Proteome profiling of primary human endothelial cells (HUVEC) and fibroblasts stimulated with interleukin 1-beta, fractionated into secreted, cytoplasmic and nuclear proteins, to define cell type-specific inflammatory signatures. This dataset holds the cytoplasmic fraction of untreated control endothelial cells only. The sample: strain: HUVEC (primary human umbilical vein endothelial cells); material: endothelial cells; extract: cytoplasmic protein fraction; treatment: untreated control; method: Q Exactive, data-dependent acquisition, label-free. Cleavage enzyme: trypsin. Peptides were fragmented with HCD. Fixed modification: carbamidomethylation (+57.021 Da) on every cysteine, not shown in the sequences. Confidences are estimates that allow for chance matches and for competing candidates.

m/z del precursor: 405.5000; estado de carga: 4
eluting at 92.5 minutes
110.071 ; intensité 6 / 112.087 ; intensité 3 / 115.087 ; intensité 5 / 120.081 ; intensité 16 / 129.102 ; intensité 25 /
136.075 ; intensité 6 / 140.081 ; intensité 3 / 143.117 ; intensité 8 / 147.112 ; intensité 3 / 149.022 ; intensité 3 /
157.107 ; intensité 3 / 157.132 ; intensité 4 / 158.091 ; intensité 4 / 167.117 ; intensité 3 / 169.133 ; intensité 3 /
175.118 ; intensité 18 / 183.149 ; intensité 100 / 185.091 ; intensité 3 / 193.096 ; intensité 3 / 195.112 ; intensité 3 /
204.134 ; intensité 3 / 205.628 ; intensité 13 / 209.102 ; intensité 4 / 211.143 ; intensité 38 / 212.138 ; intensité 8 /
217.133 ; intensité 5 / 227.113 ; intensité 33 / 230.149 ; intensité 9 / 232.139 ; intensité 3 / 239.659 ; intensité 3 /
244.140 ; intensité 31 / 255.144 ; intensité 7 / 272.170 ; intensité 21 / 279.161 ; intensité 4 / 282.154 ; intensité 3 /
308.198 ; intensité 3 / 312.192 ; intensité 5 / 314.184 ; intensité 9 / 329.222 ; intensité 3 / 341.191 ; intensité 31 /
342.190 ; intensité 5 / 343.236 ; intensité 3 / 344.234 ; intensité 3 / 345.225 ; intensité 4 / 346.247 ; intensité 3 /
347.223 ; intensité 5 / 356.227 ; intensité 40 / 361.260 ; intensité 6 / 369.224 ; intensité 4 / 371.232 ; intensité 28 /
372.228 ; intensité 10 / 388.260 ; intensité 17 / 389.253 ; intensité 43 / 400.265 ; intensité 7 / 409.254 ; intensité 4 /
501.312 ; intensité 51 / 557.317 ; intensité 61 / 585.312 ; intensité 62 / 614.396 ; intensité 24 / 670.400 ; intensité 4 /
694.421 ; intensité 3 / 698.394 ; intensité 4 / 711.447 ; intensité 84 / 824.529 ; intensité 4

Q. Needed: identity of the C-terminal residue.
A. Arginine, symbol R.

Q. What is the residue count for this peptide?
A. Length: 14 residues.

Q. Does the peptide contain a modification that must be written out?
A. No reportable modification.

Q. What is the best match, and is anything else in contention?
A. {"SRPPFLPLPLTKPR": "near certain, 99%"}

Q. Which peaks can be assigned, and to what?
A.
112.087: immonium R-NH3
120.081: immonium F
157.107: y1-H2O
158.091: y1-NH3
167.117: int. PP-CO
175.118: y1
183.149: int. LP-CO
195.112: int. PP
211.143: int. LP
212.138: int. TK-H2O
227.113: b2-NH3
230.149: int. TK
244.140: b2
255.144: y2-NH3
272.170: y2
312.192: int. PLT
341.191: b3
347.223: y6-H2O^2+
356.227: y6^2+
400.265: y3
501.312: y4
557.317: a5
585.312: b5
614.396: y5
670.400: a6
694.421: y6-NH3
698.394: b6
711.447: y6
824.529: y7

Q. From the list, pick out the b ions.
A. b2, b3, b5 and b6.

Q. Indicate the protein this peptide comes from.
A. FYVE, RhoGEF and PH domain-containing protein 5 (FGD5, Q6ZNL6), residues 749 to 762.

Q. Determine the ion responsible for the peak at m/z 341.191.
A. That peak, m/z 341.191, is b3: the first 3 residues (SRP), charge 1+.